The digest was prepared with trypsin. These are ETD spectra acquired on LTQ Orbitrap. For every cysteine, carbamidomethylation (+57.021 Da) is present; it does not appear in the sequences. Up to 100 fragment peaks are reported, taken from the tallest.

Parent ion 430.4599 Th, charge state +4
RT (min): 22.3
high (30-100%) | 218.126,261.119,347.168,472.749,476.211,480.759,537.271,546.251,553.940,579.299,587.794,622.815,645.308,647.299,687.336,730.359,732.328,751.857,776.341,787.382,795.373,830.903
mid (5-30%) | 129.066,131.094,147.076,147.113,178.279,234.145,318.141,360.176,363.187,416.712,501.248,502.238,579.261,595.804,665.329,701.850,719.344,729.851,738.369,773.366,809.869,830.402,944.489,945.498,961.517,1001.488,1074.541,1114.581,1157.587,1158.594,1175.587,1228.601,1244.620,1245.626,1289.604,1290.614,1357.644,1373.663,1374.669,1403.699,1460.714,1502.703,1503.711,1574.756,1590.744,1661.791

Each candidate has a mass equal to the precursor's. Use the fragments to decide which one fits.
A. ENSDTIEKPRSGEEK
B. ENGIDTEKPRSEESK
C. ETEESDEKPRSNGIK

B = ENGIDTEKPRSEESK.

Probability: 99%
Ion assignments: 131.094 z1 | 147.076 c1 | 147.113 y1 | 218.126 z2 | 234.145 y2 | 261.119 c2 | 318.141 c3 | 347.168 z3 | 360.176 z6^2+ | 363.187 y3 | 472.749 z8^2+ | 476.211 z4 | 501.248 c9^2+ | 537.271 z9^2+ | 546.251 c5 | 579.261 y5 | 579.299 c10^2+ | 587.794 z10^2+ | 622.815 c11^2+ | 645.308 z11^2+ | 647.299 c6 | 687.336 c12^2+ | 701.850 z12^2+ | 719.344 z6 | 730.359 z13^2+ | 751.857 c13^2+ | 776.341 c7 | 787.382 z14^2+ | 795.373 c14^2+ | 944.489 z8 | 945.498 z8+H | 1001.488 c9 | 1074.541 z9+H | 1157.587 c10 | 1158.594 c10 isotope | 1175.587 z10+H | 1244.620 c11 | 1289.604 z11 | 1290.614 z11+H | 1373.663 c12 | 1374.669 c12 isotope | 1403.699 z12+H | 1460.714 z13+H | 1502.703 c13 | 1574.756 z14+H